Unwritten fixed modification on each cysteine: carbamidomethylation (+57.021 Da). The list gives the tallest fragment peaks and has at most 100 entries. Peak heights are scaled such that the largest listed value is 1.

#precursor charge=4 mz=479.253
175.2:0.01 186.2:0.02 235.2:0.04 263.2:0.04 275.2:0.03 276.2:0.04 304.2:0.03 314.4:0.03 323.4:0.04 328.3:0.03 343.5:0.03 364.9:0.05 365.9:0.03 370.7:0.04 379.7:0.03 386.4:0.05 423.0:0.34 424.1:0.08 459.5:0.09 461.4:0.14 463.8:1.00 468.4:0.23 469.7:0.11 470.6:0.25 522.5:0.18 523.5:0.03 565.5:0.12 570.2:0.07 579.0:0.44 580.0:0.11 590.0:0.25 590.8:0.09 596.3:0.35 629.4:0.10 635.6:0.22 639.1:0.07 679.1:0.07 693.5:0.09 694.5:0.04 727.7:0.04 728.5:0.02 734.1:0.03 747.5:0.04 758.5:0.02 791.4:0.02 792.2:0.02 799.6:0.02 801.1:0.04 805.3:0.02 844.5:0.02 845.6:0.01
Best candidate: RCSVVRSHSSNSSPIIK, moderate
Peak annotations: y11(2+) or b10(2+) (579.0) | y8(2+) or b7(2+) (423.0) | b16(3+) (590.0) | b11(2+) (635.6)

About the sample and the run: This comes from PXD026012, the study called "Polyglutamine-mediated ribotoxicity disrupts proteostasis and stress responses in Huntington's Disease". The study's record names Homo sapiens and Mus musculus. Conditions of this sample: method: CID, ion trap MS/MS peak list (MaxQuant). Proteolytic enzyme: trypsin. Fragments were measured at unit resolution, so match them within 0.5 m/z.